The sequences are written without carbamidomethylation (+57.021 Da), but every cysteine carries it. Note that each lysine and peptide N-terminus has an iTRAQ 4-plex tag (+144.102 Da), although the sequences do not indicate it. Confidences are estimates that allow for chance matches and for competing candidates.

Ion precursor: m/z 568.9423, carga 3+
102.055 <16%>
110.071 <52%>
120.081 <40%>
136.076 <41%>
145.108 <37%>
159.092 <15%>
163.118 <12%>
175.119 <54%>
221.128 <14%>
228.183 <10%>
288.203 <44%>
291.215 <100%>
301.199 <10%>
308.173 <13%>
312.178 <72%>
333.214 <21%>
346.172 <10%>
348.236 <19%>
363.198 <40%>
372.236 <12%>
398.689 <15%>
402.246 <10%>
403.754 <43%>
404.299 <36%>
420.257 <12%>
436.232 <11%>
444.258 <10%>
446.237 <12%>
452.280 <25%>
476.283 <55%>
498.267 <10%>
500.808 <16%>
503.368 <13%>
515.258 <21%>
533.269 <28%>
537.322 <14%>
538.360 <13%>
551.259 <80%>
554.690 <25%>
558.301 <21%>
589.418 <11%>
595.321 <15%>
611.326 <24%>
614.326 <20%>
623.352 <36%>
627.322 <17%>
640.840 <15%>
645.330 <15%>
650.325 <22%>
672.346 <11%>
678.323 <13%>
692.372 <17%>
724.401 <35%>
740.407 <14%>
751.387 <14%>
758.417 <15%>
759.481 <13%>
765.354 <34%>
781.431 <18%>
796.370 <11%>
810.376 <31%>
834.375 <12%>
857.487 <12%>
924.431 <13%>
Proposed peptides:
1. YQDVDSETFISTR, 99%
Share of listed intensity explained: 39%; Backbone bonds with an ion: 10 of 12; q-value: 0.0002; Source protein: Threonine synthase-like 1 (Thnsl1, Q8BH55); Position in protein: 223-235; Order not fixed by the main ion series: S6-E7, S11-T12
Assignments: 551.259 (b3) | 312.178 (y5^2+) | 476.283 (y4) | 175.119 (y1) | 136.076 (Y immonium) | 363.198 (y3) | 120.081 (F immonium) | 145.108 (tag ion) | 623.352 (y5) | 724.401 (y6) | 765.354 (b5) | 650.325 (b4) | 102.055 (E immonium) | 308.173 (b1) | 834.375 (b6-18) | 436.232 (b2) | 346.172 (y3-17)

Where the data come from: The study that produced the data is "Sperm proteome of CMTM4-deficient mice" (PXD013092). Taxon: Mus musculus. Sample details: material: sperm; itraq mix: Cmtm4 knockout and wild type. Proteolysis was carried out with trypsin. Instrument: Q Exactive.